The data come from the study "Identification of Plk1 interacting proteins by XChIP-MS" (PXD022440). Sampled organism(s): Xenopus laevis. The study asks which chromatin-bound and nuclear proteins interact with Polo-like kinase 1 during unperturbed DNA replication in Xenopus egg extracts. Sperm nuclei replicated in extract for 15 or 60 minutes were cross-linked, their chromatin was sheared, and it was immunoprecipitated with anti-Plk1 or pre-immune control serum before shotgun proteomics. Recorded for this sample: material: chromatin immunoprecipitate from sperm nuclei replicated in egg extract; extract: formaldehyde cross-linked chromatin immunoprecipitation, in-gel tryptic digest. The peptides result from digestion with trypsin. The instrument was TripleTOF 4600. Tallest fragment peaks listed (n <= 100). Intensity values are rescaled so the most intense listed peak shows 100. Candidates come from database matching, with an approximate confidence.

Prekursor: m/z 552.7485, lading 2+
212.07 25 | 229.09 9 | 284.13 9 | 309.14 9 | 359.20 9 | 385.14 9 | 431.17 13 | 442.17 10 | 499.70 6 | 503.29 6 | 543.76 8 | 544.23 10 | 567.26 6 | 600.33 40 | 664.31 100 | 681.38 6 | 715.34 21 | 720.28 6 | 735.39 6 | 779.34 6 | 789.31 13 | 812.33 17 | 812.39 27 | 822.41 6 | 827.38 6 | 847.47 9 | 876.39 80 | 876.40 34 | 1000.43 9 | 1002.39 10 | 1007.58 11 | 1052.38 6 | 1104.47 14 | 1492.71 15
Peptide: NNPDPWM(ox)SK (confidence 98%)
Mods: oxidation on M7 | Molecular formula: C47H69N13O16S | Monoisotopic mass: 1103.4706 Da | Error: +10.7 ppm | Share of listed intensity explained: 45% | Bond coverage: 4 of 8 | Organism: Xenopus laevis
Fragment ions: 284.13 = y4^2; 544.23 = p-NH3^2; 567.26 = y4; 664.31 = y5; 715.34 = y6-CH4SO; 779.34 = y6; 812.39 = y7-CH4SO; 876.39 = y7